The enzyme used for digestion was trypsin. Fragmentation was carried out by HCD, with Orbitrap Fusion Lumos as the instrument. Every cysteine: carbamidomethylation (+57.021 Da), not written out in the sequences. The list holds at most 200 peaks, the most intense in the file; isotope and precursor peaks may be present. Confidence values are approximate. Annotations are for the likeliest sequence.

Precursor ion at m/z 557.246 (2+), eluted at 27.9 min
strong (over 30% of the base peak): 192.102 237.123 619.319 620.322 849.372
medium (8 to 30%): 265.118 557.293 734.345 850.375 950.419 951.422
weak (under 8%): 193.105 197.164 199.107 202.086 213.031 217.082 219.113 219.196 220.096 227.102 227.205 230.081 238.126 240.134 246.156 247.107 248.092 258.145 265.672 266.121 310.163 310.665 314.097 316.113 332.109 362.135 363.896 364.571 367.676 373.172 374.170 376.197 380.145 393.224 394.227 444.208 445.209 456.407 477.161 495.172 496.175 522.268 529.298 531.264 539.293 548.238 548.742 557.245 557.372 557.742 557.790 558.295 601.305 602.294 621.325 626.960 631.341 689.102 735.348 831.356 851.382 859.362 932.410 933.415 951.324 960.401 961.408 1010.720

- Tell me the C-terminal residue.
  The residue is arginine (R).

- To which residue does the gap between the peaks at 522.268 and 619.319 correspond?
  The interval measures 97.051 and matches proline (P), residue mass 97.053.

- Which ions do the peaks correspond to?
  246.156 y2, 393.224 y3, 522.268 y4, 619.319 y5, 310.163 y5++, 734.345 y6, 367.676 y6++, 849.372 y7, 950.419 y8, 265.118 b2, 380.145 b3, 495.172 b4, 376.197 y3-NH3, 601.305 y5-H2O, 602.294 y5-NH3, 831.356 y7-H2O, 932.410 y8-H2O, 247.107 b2-H2O, 362.135 b3-H2O, 477.161 b4-H2O, 237.123 a2, 548.238 precursor-H2O++, 557.245 precursor++, 199.107 PE-CO internal, 217.082 TD internal, 219.113 FA internal, 227.102 PE internal, 314.097 TDD-H2O internal, 332.109 TDD internal, 374.170 PEF internal, 445.209 PEFA internal, 238.126 a2 isotope, 266.121 b2 isotope, 310.665 y5++ isotope, 394.227 y3 isotope, 496.175 b4 isotope, 548.742 precursor-H2O++ isotope, 620.322 y5 isotope, 621.325 y5 2nd isotope, 735.348 y6 isotope, 850.375 y7 isotope, 851.382 y7 2nd isotope, 933.415 y8-H2O isotope, 951.422 y8 isotope

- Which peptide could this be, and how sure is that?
  YTDDPEFAR, probability 99%

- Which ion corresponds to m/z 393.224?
  Peak at m/z 393.224, assigned y3: the last 3 residues (FAR), charge 1+.

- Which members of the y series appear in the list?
  y2, y3, y4, y5, y6, y7 and y8.

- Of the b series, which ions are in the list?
  b2, b3 and b4.